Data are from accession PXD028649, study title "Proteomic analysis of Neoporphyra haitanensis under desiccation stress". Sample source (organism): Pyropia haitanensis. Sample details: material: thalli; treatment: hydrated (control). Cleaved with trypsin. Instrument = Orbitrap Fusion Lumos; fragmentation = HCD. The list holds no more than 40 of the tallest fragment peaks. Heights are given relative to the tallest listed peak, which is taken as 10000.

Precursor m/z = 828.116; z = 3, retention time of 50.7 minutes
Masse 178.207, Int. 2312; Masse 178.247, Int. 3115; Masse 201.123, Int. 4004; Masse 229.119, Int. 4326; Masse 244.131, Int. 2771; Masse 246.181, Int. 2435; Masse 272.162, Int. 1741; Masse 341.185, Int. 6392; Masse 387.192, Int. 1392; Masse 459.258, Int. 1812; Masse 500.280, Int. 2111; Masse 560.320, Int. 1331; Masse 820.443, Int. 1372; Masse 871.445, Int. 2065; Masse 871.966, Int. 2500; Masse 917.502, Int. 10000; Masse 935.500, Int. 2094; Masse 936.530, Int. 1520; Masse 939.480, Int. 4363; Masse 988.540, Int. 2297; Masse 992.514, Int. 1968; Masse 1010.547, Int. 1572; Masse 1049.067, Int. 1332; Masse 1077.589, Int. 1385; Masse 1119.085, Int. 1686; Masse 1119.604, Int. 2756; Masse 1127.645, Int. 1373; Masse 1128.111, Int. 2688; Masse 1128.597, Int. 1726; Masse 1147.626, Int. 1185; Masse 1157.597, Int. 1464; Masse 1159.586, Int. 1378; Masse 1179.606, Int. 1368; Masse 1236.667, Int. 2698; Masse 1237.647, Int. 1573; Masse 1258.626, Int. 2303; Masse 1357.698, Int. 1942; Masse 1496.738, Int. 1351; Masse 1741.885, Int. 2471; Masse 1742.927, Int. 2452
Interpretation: none found